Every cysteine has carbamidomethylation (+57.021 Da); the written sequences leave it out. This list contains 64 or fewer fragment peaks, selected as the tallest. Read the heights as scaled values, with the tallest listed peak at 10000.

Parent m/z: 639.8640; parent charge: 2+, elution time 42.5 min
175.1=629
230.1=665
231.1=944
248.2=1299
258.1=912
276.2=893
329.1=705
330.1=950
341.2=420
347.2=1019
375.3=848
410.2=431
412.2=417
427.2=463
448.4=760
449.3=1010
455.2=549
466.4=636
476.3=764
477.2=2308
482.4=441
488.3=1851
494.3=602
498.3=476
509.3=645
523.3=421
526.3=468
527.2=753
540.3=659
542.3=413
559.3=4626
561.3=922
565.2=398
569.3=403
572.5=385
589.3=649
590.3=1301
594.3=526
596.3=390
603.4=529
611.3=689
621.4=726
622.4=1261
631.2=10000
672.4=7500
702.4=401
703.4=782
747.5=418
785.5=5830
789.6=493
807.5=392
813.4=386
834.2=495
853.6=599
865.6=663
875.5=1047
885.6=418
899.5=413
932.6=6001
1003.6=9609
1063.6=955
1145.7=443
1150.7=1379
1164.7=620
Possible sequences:
  QFAFLLALAER (confidence 99%)
Calculated monoisotopic mass: 1277.7132 Da | Precursor error: +0.2 ppm | Matched intensity: 72% | Precursor neutral mass: 1277.713 Da | Order not shown by the fragments: A9-E10
Explained peaks: {"y1": 175.1, "y3": 375.3, "y4": 488.3, "y5": 559.3, "y6": 672.4, "y7": 785.5, "y8": 932.6, "y9": 1003.6, "y10": 1150.7, "b2": 276.2, "b3": 347.2, "b4": 494.3, "y5-17": 542.3, "b2-18": 258.1, "b3-18": 329.1, "b3-17": 330.1, "b4-18": 476.3, "b4-17": 477.2, "b5-18": 589.3, "b5-17": 590.3, "b6-18": 702.4, "b6-17": 703.4, "a2": 248.2, "prec-18(2+)": 631.2}

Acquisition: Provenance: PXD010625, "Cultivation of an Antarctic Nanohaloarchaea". Sample details: run type: fraction series; organism: Candidatus Nanohaloarchaeum antarcticus with Halorubrum lacusprofundi (enrichment co-culture); material: cells (whole cell protein extract); extract: SDS-PAGE gel slice, in-gel trypsin digest; fraction: gel slice below 52 kDa. enzyme=trypsin. Instrument used: Orbitrap Fusion Lumos. The fragment scans are low resolution (about ±0.5 m/z).